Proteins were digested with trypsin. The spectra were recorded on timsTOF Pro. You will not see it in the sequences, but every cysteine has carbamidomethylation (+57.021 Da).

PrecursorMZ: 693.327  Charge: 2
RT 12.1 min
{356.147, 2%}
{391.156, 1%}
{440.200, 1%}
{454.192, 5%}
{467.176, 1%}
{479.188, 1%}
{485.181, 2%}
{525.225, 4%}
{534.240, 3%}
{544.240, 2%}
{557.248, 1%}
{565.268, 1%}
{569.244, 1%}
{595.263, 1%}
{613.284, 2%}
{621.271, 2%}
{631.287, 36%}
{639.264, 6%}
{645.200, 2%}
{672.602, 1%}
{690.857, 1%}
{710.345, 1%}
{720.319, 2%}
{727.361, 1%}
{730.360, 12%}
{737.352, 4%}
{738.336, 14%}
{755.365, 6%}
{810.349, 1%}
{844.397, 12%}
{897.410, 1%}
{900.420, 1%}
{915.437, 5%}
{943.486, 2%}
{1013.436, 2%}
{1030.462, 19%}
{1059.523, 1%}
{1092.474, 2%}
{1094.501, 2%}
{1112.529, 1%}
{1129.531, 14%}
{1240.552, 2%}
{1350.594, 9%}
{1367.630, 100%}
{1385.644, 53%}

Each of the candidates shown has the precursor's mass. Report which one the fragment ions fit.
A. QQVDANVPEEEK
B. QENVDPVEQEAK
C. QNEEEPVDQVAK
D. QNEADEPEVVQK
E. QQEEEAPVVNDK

The answer is A. How many b and y ions match? 9 for A, 1 for B, 0 for C, 1 for D and 2 for E.

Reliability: 0.99
Matched peaks: {"1385.644": "precursor", "631.287": "y5", "1030.462": "y9", "1129.531": "y10", "738.336": "b7-NH3", "844.397": "y7", "730.360": "y6", "639.264": "b6-NH3", "755.365": "b7", "454.192": "b4-NH3", "915.437": "y8", "737.352": "b7-H2O", "525.225": "b5-NH3", "534.240": "y4", "613.284": "y5-H2O", "1013.436": "y9-NH3", "1240.552": "y11-NH3", "565.268": "y10++"}